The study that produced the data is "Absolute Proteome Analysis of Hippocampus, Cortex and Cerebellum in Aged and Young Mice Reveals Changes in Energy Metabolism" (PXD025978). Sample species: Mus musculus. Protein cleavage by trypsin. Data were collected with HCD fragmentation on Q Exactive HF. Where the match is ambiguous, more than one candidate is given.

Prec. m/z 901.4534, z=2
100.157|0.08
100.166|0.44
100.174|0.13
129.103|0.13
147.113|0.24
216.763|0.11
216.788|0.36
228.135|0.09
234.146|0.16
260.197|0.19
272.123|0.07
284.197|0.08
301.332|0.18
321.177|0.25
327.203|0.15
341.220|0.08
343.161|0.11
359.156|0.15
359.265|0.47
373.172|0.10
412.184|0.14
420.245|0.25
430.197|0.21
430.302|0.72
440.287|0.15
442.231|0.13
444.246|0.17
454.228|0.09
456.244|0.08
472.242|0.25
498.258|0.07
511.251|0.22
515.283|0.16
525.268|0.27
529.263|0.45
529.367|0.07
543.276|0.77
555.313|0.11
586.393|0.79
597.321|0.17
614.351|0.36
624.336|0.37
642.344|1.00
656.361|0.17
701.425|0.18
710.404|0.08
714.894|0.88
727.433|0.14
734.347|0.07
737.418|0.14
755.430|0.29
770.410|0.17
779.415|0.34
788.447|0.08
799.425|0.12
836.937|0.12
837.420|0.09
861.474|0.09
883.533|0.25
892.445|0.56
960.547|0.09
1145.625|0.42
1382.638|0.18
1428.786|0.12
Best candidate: EDEPSVGQVARVDVSSK
Conf.: 0.99
Lower-ranked matches: none close
Monoisotopic mass: 1800.8854 Da
Error: +3.8 ppm
Share of listed intensity explained: 24%
Backbone bonds with an ion: 9 of 16
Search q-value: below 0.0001
Organism: Mus musculus
Order not fixed by the main ion series: E1-D2, P4-V6, G7-Q8, A10-D13
Interpreted peaks:
- y1-H2O+, 129.10
- y1+, 147.11
- y2+, 234.15
- y3+, 321.18
- y4+, 420.25
- y14++, 714.89
- y15-H2O++, 770.41
- y15++, 779.42
- y8+, 861.47
- precursor-H2O++, 892.45
- y9+, 960.55
- y11+, 1145.63
- y14+, 1428.79